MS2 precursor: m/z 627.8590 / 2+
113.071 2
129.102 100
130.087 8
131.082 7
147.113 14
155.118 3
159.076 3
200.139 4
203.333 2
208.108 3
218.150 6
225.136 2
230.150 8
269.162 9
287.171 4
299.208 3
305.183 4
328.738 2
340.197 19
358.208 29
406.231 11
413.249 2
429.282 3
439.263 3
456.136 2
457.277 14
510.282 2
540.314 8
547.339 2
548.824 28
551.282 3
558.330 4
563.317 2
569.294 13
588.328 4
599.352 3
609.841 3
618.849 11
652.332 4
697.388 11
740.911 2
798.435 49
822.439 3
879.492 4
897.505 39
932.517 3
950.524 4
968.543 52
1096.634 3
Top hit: GTKAVTKYTSAK (prob. 0.99)
PTMs: none; Calculated mass: 1253.6980 Da; Matched intensity: 93%; Precursor neutral mass: 1253.703 Da
Identified fragments: y1 147.11 | y2 218.15 | y3 305.18 | y4 406.23 | y5 569.29 | y6 697.39 | y7 798.44 | y8 897.51 | y9 968.54 | y10 1096.63 | y10 2+ 548.82 | y11 2+ 599.35 | b2 159.08 | b3 287.17 | b4 358.21 | b5 457.28 | b6 558.33 | b9 950.52 | y1-H2O 129.10 | y1-NH3 130.09 | y2-H2O 200.14 | y5-H2O 551.28 | y8-H2O 879.49 | b3-H2O 269.16 | b4-H2O 340.20 | b5-H2O 439.26 | b6-H2O 540.31 | b9-H2O 932.52 | b10-H2O 2+ 510.28 | a2 131.08 | a5 429.28 | p-H2O 2+ 618.85 | internal-TK 230.15 | internal-KAV 299.21

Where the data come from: The specimen is from Homo sapiens. Conditions of this sample: strain: SUP-B15; material: cells; extract: HLA class I bound peptides (immunoprecipitation); method: Q Exactive. MS2 fragmentation method: HCD.